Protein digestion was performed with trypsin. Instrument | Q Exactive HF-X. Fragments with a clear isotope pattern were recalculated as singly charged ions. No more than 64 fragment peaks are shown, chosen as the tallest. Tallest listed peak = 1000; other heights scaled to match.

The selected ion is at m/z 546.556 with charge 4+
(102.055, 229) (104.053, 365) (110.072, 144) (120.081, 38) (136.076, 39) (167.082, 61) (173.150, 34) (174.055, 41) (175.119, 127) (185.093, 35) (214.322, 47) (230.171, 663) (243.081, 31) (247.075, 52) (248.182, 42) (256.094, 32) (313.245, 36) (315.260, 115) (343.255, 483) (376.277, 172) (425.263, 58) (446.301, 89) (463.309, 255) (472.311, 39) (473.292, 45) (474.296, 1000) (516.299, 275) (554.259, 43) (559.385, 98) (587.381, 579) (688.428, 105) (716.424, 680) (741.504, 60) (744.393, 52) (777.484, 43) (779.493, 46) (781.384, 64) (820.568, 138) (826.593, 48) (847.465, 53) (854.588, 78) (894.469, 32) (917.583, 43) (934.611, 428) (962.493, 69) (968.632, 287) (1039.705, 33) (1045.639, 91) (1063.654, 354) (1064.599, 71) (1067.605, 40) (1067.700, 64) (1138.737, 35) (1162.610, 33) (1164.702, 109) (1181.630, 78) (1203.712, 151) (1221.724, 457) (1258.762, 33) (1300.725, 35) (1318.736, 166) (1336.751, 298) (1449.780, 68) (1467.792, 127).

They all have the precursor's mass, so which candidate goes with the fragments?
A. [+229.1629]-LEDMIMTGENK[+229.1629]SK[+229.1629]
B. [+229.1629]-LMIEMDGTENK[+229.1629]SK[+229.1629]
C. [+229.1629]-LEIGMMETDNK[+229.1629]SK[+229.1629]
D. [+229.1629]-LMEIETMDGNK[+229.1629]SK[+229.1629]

(B)

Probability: 99%
Ion assignments:
376.28 → y_1+
463.31 → y_2+
820.57 → y_3+
934.61 → y_4+
1063.65 → y_5+
1164.70 → y_6+
1221.72 → y_7+
1336.75 → y_8+
1467.79 → y_9+
343.26 → b_1+
474.30 → b_2+
587.38 → b_3+
716.42 → b_4+
847.47 → b_5+
962.49 → b_6+
917.58 → y_4-NH3+
1045.64 → y_5-H2O+
1203.71 → y_7-H2O+
1318.74 → y_8-H2O+
1449.78 → y_9-H2O+
315.26 → a_1+
446.30 → a_2+
559.39 → a_3+
688.43 → a_4+
247.08 → int MD
472.31 → int NK[+229.1629]
102.06 → imm(E)
104.05 → imm(M)
230.17 → cleaved tag